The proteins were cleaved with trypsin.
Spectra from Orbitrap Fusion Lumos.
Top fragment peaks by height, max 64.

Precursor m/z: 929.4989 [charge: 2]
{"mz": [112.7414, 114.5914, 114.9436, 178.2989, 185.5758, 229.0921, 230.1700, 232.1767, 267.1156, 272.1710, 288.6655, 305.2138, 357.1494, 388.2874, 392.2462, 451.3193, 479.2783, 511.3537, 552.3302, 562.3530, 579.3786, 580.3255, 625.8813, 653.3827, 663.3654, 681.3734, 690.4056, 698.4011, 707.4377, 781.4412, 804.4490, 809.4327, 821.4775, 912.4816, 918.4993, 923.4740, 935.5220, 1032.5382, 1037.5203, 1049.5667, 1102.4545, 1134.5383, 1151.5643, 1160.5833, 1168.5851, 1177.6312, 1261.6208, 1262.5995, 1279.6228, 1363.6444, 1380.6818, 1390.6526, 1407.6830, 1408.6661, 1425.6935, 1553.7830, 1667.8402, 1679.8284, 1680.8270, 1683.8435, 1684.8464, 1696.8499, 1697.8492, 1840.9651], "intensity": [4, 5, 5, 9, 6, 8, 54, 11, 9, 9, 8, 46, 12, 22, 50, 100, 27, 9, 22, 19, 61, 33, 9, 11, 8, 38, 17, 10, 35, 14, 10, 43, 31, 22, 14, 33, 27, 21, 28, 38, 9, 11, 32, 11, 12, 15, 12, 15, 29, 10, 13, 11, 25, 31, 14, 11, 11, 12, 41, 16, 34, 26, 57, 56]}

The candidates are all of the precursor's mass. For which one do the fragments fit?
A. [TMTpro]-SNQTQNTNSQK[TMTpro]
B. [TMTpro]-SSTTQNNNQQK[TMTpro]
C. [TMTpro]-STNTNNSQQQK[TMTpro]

The answer is [TMTpro]-SSTTQNNNQQK[TMTpro], option B. Matches among the b and y ions: 5 for A, 17 for B and 7 for C.

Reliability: 0.99
Assigned peaks:
451.3193  y1 +K[TMTpro]
579.3786  y2 +Q
707.4377  y3 +Q
821.4775  y4 +N
935.5220  y5 +N
1049.5667  y6 +N
1177.6312  y7 +Q
392.2462  b1 +[TMTpro]-S
479.2783  b2 +S
580.3255  b3 +T
681.3734  b4 +T
809.4327  b5 +Q
923.4740  b6 +N
1037.5203  b7 +N
1151.5643  b8 +N
1279.6228  b9 +Q
1407.6830  b10 +Q
562.3530  y2-NH3
690.4056  y3-NH3
804.4490  y4-NH3
918.4993  y5-NH3
1032.5382  y6-NH3
663.3654  b4-H2O
1134.5383  b8-NH3
1261.6208  b9-H2O
1262.5995  b9-NH3
1390.6526  b10-NH3
552.3302  a3
653.3827  a4
781.4412  a5
229.0921  int(NN)
357.1494  int(QNN)
305.2138  cleaved tag